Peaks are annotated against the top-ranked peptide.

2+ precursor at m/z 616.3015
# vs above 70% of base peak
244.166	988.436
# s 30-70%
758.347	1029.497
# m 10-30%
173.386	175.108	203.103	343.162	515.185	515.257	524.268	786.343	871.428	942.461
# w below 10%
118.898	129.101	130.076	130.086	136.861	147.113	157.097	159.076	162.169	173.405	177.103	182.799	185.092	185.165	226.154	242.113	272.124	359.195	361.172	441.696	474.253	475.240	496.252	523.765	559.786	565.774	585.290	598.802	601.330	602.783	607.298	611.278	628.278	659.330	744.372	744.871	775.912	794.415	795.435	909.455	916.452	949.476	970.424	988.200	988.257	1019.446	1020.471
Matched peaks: y1 at 147.11, y2 at 244.17, y3 at 359.20, y4 at 496.25, y5 at 611.28, y6 at 758.35, y7 at 871.43, y8 at 942.46, y9 at 1029.50, y9²⁺ at 515.26, y10²⁺ at 565.77, b2 at 203.10, b4 at 361.17, b5 at 474.25, b9 at 988.44, y1-H2O at 129.10, y1-NH3 at 130.09, y2-H2O at 226.15, b2-H2O at 185.09, b3-H2O at 272.12, b4-H2O at 343.16, b9-H2O at 970.42, a2 at 175.11, parent-H2O²⁺ at 607.30, internal-SA at 159.08, internal-FDHD at 515.19
What it could be:
  TTSAIFDHDPK: 0.99
PTMs: none
Formula: C54H82N14O19
Calculated mass: 1230.5881 Da
Mass error: +0.3 ppm
Intensity explained: 69%
Bond coverage: 10 of 10
Source protein: Penicillin-binding protein A (pbpA, A0A0D8FUB7)
Location: 221-231
Protein's organism: Ferrimicrobium acidiphilum
Observed mass: 1230.588 Da
Order not shown by the fragments: none

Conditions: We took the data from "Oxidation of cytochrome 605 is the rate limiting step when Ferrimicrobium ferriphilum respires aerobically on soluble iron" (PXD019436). Material from Ferrimicrobium acidiphilum DSM 19497 was analysed. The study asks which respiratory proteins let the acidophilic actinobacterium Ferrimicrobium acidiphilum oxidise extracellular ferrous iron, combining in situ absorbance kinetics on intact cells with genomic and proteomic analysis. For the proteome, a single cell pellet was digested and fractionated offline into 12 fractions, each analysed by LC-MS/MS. Sample conditions: run type: fraction series; strain: DSM 19497; material: cells; fraction: basic reverse phase fraction 10. The peptides result from digestion with trypsin. Acquired on Orbitrap Fusion with HCD.